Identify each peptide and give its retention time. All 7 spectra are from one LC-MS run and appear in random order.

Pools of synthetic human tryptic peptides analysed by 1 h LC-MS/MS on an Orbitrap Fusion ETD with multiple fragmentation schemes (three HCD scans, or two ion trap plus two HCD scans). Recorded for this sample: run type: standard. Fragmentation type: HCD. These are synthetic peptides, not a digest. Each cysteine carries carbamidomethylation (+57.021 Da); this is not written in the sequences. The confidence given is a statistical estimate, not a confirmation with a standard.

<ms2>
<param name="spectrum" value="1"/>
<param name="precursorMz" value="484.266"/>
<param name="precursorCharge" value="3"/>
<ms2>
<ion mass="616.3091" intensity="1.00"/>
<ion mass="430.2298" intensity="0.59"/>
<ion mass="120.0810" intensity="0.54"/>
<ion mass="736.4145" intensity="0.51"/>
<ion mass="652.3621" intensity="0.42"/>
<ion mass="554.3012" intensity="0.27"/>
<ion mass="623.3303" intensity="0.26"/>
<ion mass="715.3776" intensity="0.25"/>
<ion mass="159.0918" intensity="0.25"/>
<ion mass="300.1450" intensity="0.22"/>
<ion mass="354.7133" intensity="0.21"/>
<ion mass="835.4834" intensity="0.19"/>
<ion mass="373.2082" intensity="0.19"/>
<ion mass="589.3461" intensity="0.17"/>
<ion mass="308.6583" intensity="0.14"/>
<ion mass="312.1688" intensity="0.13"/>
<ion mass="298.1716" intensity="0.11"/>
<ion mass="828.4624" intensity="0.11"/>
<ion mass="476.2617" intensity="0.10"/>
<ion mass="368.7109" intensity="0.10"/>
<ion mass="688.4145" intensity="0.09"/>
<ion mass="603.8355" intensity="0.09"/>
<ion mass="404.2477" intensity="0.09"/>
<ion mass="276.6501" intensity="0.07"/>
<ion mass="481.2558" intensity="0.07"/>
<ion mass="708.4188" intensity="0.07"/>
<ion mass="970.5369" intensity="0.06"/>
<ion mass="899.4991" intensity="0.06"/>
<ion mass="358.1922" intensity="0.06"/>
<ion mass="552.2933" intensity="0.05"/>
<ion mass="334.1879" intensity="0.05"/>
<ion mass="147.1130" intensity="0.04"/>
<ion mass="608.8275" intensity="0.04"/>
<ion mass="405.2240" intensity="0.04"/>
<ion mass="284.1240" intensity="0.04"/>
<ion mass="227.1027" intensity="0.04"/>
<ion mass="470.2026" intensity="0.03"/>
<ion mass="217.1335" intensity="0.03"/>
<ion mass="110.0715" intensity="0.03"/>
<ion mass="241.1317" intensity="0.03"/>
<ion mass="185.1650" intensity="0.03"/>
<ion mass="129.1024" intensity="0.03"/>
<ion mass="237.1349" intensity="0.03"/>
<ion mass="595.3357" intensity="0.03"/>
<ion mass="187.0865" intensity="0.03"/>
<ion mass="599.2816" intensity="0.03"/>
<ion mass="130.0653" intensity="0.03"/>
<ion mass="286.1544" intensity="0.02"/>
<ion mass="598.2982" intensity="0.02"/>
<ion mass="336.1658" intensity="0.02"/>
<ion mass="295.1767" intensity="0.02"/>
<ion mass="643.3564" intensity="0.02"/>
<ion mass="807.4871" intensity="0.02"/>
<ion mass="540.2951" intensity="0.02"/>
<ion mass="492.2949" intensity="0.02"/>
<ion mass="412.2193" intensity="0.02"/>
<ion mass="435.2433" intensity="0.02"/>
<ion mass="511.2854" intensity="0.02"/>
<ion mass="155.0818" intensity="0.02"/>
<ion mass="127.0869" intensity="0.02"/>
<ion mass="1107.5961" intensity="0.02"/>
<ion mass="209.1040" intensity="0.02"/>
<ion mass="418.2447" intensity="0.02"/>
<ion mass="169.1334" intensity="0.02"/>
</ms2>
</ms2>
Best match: FPVHAALVWGPEK
Certainty: high, 99%
Peak labels: {"Imm-H": 110.0715, "Imm-F": 120.0810, "int GP-CO": 127.0869, "y1-H2O": 129.1024, "y1": 147.1130, "int GP": 155.0818, "Imm-W": 159.0918, "int HA": 209.1040, "a2": 217.1335, "int PE": 227.1027, "int VH": 237.1349, "b4 2+": 241.1317, "b5 2+": 276.6501, "int GPE": 284.1240, "int VW": 286.1544, "y5-NH3 2+": 300.1450, "y5 2+": 308.6583, "b6 2+": 312.1688, "int PVH": 334.1879, "y6 2+": 358.1922, "b7 2+": 368.7109, "y3": 373.2082, "int PVHA": 405.2240, "y4-H2O": 412.2193, "b8 2+": 418.2447, "y4": 430.2298, "y12 3+": 435.2433, "int WGPE": 470.2026, "int PVHAA": 476.2617, "b4": 481.2558, "b9 2+": 511.2854, "b5": 552.2933, "y10 2+": 554.3012, "int PVHAAL": 589.3461, "a6": 595.3357, "y5-H2O": 598.2982, "y5-NH3": 599.2816, "y11 2+": 603.8355, "y5": 616.3091, "b6": 623.3303, "y12-H2O 2+": 643.3564, "y12 2+": 652.3621, "a7": 708.4188, "y6": 715.3776, "b7": 736.4145, "a8": 807.4871, "y7": 828.4624, "b8": 835.4834, "y8": 899.4991, "y9": 970.5369, "y10": 1107.5961}
RT (min): 39.1

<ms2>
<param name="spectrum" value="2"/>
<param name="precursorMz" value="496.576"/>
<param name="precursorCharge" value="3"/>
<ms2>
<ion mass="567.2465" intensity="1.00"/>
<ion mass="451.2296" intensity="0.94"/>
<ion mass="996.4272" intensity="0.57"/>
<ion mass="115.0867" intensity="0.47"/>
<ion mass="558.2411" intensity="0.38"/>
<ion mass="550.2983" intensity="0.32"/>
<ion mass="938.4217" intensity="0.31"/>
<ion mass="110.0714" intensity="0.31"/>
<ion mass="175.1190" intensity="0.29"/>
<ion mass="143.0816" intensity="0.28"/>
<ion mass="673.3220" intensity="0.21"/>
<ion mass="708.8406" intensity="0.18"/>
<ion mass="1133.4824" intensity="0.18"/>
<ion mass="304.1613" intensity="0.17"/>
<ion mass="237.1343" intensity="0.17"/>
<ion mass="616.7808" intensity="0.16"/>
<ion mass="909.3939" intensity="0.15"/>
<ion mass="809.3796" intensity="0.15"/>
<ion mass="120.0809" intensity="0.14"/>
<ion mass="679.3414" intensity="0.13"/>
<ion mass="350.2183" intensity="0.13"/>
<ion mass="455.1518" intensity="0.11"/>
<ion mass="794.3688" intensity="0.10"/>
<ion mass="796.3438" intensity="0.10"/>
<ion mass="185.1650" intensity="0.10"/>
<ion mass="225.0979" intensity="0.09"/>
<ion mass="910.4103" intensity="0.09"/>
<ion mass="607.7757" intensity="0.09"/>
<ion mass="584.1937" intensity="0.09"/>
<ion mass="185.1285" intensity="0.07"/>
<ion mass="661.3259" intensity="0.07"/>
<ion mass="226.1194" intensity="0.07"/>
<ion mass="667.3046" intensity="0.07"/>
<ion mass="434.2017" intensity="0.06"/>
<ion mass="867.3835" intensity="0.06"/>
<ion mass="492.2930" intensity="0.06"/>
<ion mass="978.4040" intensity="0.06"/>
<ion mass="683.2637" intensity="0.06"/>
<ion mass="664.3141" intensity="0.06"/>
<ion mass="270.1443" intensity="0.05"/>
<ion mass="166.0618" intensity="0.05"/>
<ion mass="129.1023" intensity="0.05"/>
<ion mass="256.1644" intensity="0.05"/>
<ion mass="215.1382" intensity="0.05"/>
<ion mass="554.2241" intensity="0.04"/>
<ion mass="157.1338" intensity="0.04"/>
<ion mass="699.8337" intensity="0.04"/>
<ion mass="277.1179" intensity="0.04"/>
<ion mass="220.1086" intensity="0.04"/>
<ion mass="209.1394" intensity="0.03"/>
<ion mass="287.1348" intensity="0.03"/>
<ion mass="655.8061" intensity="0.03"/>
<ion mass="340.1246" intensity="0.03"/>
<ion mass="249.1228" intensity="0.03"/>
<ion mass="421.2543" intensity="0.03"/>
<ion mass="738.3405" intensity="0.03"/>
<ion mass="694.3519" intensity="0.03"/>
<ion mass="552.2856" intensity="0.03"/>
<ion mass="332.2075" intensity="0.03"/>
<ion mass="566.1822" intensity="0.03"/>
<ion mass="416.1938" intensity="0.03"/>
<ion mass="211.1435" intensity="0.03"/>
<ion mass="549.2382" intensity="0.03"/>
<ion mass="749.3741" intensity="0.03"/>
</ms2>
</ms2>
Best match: AALVHSDDEVFER
Certainty: high, 99%
Peak labels: {"Imm-H": 110.0714, "a2": 115.0867, "Imm-F": 120.0809, "b2": 143.0816, "int AL-CO": 157.1338, "y1": 175.1190, "int AL": 185.1285, "int VH-CO": 209.1394, "int HS": 225.0979, "y3 2+": 226.1194, "int VH": 237.1343, "int FE-CO": 249.1228, "b3": 256.1644, "int FE": 277.1179, "y2-NH3": 287.1348, "y2": 304.1613, "int HSD": 340.1246, "int LVH": 350.2183, "int ALVH": 421.2543, "y3-NH3": 434.2017, "y3": 451.2296, "int HSDD": 455.1518, "b5": 492.2930, "y4": 550.2983, "y9-H2O 2+": 558.2411, "y9 2+": 567.2465, "y10-H2O 2+": 607.7757, "y10 2+": 616.7808, "y5-H2O": 661.3259, "y11-H2O 2+": 664.3141, "y11 2+": 673.3220, "y5": 679.3414, "b7": 694.3519, "y12-H2O 2+": 699.8337, "y12 2+": 708.8406, "y6": 794.3688, "b8": 809.3796, "y7": 909.3939, "b9": 938.4217, "y8": 996.4272, "y9": 1133.4824}
RT (min): 28.8

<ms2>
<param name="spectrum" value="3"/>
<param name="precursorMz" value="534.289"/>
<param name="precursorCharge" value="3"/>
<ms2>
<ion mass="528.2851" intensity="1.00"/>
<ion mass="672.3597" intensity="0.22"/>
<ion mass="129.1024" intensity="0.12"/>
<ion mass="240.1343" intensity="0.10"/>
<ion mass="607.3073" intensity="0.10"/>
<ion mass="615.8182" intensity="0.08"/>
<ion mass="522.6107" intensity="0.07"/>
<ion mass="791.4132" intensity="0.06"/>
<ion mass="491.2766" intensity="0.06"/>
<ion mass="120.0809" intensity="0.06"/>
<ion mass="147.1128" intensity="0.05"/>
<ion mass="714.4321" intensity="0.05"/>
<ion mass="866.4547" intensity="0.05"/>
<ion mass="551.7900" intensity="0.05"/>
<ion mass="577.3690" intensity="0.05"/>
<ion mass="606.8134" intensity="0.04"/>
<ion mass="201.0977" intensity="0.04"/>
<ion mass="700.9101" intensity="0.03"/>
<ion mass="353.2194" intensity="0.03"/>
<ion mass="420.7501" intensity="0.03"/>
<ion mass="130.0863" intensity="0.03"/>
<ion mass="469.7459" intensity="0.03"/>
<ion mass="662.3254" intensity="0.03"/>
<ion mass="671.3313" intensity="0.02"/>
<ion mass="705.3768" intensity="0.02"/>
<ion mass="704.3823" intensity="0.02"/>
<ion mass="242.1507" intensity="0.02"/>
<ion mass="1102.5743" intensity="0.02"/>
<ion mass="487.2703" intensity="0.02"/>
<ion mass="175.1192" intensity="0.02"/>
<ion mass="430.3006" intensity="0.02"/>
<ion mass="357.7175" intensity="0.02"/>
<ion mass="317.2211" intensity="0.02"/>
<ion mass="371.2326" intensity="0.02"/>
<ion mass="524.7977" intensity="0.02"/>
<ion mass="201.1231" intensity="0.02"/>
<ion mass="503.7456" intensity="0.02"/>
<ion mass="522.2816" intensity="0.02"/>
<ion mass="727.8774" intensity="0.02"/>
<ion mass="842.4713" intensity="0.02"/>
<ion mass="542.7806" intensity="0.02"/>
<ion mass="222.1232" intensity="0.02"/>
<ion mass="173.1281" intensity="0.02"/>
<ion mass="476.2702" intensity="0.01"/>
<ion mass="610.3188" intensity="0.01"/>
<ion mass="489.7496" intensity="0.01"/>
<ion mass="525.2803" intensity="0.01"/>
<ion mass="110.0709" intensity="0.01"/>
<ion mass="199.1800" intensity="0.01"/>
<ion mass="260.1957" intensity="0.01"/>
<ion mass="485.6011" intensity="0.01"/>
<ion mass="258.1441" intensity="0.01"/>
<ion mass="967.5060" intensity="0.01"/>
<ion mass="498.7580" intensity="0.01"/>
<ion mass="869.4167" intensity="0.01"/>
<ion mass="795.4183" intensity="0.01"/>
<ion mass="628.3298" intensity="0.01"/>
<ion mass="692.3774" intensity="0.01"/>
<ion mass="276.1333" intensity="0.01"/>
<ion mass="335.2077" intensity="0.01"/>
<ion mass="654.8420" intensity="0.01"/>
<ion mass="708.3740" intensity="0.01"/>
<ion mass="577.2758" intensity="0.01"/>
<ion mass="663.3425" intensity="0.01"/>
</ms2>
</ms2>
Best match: EKIQEMQHFLGLK
Certainty: high, 99%
Peak labels: {"Imm-H": 110.0709, "Imm-F": 120.0809, "y1-H2O": 129.1024, "y1-NH3": 130.0863, "y1": 147.1128, "b2-H2O": 240.1343, "int IQ": 242.1507, "b2": 258.1441, "y2": 260.1957, "y3": 317.2211, "b3-H2O": 353.2194, "y6 2+": 357.7175, "b3": 371.2326, "y4": 430.3006, "y8 2+": 487.2703, "y12 3+": 491.2766, "b8-H2O 2+": 503.7456, "p-H2O 3+": 528.2851, "y9-H2O 2+": 542.7806, "y9 2+": 551.7900, "b9-H2O 2+": 577.2758, "y5": 577.3690, "y10-H2O 2+": 606.8134, "y10-NH3 2+": 607.3073, "b5-H2O": 610.3188, "y10 2+": 615.8182, "b5": 628.3298, "b11-H2O 2+": 662.3254, "b11 2+": 671.3313, "y11 2+": 672.3597, "y6": 714.4321, "b12 2+": 727.8774, "b7-H2O": 869.4167, "y9": 1102.5743}
RT (min): 37.0

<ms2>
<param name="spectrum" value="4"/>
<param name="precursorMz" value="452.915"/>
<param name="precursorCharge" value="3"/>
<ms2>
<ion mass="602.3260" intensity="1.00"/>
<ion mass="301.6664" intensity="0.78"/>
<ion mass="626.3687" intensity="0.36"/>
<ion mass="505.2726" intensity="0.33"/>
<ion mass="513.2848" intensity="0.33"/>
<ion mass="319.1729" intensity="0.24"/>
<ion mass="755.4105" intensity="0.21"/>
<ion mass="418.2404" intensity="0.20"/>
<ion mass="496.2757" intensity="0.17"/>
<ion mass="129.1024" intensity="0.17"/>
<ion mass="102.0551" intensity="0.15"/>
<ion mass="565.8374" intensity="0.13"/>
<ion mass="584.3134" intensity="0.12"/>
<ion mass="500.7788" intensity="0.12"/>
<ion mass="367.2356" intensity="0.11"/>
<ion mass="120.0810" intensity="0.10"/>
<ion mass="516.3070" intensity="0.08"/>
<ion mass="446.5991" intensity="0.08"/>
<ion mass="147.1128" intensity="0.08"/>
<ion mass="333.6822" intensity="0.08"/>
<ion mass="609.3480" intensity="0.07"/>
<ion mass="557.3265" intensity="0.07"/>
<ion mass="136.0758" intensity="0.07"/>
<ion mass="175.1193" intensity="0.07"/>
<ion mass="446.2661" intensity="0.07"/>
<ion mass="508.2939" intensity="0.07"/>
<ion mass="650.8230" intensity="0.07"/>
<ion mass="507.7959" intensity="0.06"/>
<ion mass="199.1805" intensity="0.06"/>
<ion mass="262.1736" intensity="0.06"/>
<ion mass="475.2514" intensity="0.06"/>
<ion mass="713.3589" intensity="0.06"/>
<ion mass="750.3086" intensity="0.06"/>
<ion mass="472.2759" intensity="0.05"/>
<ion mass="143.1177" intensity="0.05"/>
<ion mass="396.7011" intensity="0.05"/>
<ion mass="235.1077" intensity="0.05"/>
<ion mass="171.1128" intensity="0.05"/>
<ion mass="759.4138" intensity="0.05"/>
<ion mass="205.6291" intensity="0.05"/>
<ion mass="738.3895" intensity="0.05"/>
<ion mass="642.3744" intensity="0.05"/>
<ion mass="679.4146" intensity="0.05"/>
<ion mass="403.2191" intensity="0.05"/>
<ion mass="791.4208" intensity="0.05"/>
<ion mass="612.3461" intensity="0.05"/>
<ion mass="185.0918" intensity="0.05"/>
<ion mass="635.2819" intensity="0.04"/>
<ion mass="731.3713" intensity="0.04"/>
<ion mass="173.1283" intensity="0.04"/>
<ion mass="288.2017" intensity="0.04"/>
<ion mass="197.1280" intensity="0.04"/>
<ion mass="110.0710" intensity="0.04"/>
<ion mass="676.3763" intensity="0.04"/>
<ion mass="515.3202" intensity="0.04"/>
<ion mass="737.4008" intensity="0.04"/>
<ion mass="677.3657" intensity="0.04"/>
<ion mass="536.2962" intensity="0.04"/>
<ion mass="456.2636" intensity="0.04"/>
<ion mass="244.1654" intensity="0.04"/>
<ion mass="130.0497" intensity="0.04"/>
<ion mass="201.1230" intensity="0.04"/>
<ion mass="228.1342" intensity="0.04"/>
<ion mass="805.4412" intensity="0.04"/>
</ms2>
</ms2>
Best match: KMPVGLEPSVGSR
Certainty: high, 99%
Peak labels: {"Imm-E": 102.0551, "int GL-CO": 143.1177, "int GL": 171.1128, "y1": 175.1193, "int PS": 185.0918, "int PV": 197.1280, "y6 2+": 301.6664, "y3": 319.1729, "int PVGL": 367.2356, "y4": 418.2404, "b4": 456.2636, "int PVGLE": 496.2757, "y10 2+": 500.7788, "y5": 505.2726, "b5": 513.2848, "y6-H2O": 584.3134, "y6": 602.3260, "b6-NH3": 609.3480, "b6": 626.3687, "y7-H2O": 713.3589, "y7": 731.3713, "b7-H2O": 737.4008, "b7-NH3": 738.3895, "b7": 755.4105}
RT (min): 28.8

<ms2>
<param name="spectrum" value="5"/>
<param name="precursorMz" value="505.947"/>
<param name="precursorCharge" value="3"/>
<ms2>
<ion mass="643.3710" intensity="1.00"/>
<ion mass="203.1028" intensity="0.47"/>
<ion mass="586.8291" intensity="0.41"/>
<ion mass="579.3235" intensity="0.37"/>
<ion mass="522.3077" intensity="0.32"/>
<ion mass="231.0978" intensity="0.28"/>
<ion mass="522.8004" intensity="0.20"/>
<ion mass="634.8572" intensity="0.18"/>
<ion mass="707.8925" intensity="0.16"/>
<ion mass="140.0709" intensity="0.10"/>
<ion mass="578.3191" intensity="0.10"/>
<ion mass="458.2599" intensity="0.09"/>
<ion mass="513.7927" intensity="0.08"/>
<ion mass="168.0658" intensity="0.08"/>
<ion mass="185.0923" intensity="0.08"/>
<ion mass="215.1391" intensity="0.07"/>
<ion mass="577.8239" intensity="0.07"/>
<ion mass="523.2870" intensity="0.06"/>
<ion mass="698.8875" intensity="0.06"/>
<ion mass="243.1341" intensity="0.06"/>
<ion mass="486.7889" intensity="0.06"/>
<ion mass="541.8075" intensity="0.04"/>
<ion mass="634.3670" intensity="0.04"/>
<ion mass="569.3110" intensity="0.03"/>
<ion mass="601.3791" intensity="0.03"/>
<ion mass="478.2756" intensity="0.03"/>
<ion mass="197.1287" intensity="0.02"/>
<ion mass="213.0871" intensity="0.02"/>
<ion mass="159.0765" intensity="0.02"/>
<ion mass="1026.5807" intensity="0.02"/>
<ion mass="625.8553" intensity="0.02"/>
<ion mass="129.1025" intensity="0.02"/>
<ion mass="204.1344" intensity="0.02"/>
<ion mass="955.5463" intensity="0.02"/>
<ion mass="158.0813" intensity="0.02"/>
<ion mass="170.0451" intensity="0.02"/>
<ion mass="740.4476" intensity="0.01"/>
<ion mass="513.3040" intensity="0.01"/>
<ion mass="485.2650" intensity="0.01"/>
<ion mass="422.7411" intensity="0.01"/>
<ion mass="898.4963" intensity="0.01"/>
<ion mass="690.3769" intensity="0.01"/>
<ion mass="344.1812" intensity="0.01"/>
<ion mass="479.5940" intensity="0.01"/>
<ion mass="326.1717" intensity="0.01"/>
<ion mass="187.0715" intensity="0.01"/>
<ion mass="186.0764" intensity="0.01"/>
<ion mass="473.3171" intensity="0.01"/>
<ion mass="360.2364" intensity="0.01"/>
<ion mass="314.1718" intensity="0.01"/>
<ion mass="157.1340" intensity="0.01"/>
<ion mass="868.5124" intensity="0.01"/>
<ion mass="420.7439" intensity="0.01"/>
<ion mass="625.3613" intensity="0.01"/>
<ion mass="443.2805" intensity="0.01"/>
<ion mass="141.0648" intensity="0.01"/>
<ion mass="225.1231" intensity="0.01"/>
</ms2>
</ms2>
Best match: TELEASQRQLRGK
Certainty: high, 99%
Peak labels: {"y1-H2O": 129.1025, "int AS-H2O": 141.0648, "int AS": 159.0765, "a2": 203.1028, "y2": 204.1344, "b2-H2O": 213.0871, "int EL-CO": 215.1391, "int EL-H2O": 225.1231, "b2": 231.0978, "int EL": 243.1341, "int LEA": 314.1718, "b3-H2O": 326.1717, "b3": 344.1812, "y3": 360.2364, "y4": 473.3171, "y8-NH3 2+": 478.2756, "y8 2+": 486.7889, "y9-H2O 2+": 513.3040, "y9-NH3 2+": 513.7927, "y9 2+": 522.3077, "y10-H2O 2+": 577.8239, "y10-NH3 2+": 578.3191, "y10 2+": 586.8291, "y5": 601.3791, "y11-H2O 2+": 634.3670, "y11-NH3 2+": 634.8572, "y11 2+": 643.3710, "y12-H2O 2+": 698.8875, "y12 2+": 707.8925, "y6-NH3": 740.4476, "y7-NH3": 868.5124, "y8-NH3": 955.5463, "y9-NH3": 1026.5807}
RT (min): 16.8

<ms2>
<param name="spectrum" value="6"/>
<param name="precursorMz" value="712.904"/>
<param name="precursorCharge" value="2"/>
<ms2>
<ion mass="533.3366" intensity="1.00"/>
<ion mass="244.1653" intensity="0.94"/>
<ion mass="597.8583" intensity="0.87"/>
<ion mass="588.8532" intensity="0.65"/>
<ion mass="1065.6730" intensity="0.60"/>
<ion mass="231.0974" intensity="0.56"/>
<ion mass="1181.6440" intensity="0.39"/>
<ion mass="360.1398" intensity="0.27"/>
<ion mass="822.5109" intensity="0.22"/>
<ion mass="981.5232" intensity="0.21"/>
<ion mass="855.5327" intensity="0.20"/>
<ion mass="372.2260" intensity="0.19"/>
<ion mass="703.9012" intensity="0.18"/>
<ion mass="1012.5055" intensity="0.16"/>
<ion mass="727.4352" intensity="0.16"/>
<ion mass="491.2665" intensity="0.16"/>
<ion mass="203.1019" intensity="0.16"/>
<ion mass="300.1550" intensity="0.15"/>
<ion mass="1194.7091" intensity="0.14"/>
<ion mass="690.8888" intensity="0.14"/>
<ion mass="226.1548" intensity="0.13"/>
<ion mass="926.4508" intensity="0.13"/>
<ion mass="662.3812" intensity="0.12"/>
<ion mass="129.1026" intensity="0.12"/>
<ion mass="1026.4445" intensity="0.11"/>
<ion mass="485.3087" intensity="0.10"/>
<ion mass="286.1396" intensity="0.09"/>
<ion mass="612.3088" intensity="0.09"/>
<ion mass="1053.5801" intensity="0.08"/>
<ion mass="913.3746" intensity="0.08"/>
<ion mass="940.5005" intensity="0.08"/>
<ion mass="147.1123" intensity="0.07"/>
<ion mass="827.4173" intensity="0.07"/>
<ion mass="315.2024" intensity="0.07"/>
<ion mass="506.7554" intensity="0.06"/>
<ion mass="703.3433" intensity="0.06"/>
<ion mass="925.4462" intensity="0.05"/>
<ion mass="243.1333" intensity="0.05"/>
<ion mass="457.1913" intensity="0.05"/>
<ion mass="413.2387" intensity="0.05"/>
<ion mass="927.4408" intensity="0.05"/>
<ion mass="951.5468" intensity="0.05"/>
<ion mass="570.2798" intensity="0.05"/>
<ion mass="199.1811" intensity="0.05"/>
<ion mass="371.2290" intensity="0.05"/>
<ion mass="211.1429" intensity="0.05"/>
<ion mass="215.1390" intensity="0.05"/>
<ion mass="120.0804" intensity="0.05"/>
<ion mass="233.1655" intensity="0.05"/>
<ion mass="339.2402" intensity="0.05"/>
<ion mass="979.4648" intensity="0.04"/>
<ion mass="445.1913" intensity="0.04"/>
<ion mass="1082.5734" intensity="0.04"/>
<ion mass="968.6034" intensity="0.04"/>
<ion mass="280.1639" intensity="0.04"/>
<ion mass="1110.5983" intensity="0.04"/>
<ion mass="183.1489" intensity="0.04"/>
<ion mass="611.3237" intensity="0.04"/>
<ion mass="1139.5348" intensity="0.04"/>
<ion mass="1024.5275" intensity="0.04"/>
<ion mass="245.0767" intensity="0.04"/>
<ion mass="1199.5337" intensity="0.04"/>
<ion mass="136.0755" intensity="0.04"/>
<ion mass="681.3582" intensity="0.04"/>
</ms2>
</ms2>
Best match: TEEPIKEILGAPK
Certainty: high, 99%
Peak labels: {"y1-H2O": 129.1026, "y1": 147.1123, "int PI-CO": 183.1489, "a2": 203.1019, "int PI": 211.1429, "int EI-CO": 215.1390, "y2-H2O": 226.1548, "b2": 231.0974, "int EI": 243.1333, "y2": 244.1653, "y3": 315.2024, "int PIK": 339.2402, "b3": 360.1398, "int IKE": 371.2290, "y4": 372.2260, "int EILG": 413.2387, "b4": 457.1913, "y5": 485.3087, "y10 2+": 533.3366, "b5": 570.2798, "y11-H2O 2+": 588.8532, "y11 2+": 597.8583, "y12 2+": 662.3812, "p-H2O 2+": 703.9012, "y7": 727.4352, "b7": 827.4173, "y8": 855.5327, "b8": 940.5005, "y9": 968.6034, "b9": 1053.5801, "y10": 1065.6730, "b10": 1110.5983, "b11": 1181.6440, "y11": 1194.7091}
RT (min): 36.2

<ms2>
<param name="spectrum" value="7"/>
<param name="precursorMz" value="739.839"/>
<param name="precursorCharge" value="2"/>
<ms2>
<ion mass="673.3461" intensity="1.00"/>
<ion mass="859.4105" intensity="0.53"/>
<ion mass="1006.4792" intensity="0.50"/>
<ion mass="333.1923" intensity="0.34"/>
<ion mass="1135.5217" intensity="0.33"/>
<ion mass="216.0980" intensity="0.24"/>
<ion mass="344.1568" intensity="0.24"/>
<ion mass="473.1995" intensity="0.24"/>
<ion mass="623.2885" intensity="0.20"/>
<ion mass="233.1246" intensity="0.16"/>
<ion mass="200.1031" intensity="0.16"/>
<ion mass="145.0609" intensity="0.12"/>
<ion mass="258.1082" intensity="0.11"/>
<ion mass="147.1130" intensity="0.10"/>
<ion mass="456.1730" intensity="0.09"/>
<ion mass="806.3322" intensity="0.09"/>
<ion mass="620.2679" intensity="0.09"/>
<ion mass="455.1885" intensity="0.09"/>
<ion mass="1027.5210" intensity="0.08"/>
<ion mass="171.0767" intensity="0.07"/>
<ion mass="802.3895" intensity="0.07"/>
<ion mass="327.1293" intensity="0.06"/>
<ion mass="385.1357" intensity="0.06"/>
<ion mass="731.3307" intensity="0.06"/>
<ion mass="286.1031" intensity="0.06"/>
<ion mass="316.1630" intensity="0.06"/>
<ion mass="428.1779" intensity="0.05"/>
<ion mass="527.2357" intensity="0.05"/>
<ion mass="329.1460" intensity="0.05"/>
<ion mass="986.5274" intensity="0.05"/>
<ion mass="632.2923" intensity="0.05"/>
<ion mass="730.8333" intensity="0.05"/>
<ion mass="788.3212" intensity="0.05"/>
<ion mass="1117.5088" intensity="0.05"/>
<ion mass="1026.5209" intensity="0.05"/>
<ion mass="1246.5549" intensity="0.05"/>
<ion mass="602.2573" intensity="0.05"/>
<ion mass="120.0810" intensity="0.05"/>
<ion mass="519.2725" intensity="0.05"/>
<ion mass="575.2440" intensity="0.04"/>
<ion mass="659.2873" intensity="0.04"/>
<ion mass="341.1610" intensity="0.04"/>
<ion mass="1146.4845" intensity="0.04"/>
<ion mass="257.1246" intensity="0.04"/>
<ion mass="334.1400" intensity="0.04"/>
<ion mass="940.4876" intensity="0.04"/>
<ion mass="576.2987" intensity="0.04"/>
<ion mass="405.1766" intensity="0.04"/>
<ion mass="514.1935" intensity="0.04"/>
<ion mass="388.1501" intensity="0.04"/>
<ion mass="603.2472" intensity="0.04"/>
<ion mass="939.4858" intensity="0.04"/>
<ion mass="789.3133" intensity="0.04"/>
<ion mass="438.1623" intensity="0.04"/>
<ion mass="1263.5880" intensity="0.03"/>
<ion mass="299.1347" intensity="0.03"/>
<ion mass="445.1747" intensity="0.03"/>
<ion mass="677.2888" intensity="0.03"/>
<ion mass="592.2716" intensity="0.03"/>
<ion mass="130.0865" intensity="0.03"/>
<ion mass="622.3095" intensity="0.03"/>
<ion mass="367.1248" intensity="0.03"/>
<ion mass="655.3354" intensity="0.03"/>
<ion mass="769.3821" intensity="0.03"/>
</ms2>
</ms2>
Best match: SGAQEFGEPGWWK
Certainty: high, 99%
Peak labels: {"Imm-F": 120.0810, "y1-NH3": 130.0865, "b2": 145.0609, "y1": 147.1130, "int AQ": 200.1031, "b3": 216.0980, "int GAQ": 257.1246, "int QE": 258.1082, "y2-NH3": 316.1630, "b4-NH3": 327.1293, "int AQE": 329.1460, "y2": 333.1923, "int EFG": 334.1400, "int PGW": 341.1610, "b4": 344.1568, "int QEF": 405.1766, "b5-H2O": 455.1885, "b5-NH3": 456.1730, "b5": 473.1995, "y3": 519.2725, "y4": 576.2987, "a6": 592.2716, "b6-H2O": 602.2573, "b6-NH3": 603.2472, "b6": 620.2679, "y10-H2O 2+": 623.2885, "y10 2+": 632.2923, "y5": 673.3461, "b7": 677.2888, "p-H2O 2+": 730.8333, "p-NH3 2+": 731.3307, "b8-H2O": 788.3212, "b8-NH3": 789.3133, "y6": 802.3895, "b8": 806.3322, "y7": 859.4105, "y8": 1006.4792, "y9-H2O": 1117.5088, "y9": 1135.5217, "b11": 1146.4845, "y10-NH3": 1246.5549, "y10": 1263.5880}
RT (min): 41.0